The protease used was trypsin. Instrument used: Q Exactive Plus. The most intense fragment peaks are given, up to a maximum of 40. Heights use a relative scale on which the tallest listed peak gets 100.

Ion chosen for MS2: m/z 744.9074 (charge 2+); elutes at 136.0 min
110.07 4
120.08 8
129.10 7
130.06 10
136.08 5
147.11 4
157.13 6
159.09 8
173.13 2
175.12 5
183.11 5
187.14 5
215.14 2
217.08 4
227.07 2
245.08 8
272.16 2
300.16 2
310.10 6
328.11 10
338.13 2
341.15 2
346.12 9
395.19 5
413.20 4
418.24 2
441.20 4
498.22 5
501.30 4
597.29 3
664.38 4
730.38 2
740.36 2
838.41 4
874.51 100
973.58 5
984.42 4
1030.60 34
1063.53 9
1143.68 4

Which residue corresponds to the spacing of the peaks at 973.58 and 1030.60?
The gap amounts to 57.02; the matching residue is glycine (G) at residue mass 57.02.

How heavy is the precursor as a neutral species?
1487.800 Da = 2 × (m/z − 1.00728).

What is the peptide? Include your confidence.
EDTIGVPLFVGSVR [very strong, 99%]

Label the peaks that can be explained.
imm(F) at 120.08; y1 at 175.12; int TI-CO at 187.14; int TI at 215.14; a2 at 217.08; b2-H2O at 227.07; b2 at 245.08; int TIG at 272.16; b3-H2O at 328.11; b3 at 346.12; y4 at 418.24; b4-H2O at 441.20; b5-H2O at 498.22; b6-H2O at 597.29; y6 at 664.38; y8 at 874.51; y9 at 973.58; y10 at 1030.60; y11 at 1143.68

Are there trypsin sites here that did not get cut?
It has none.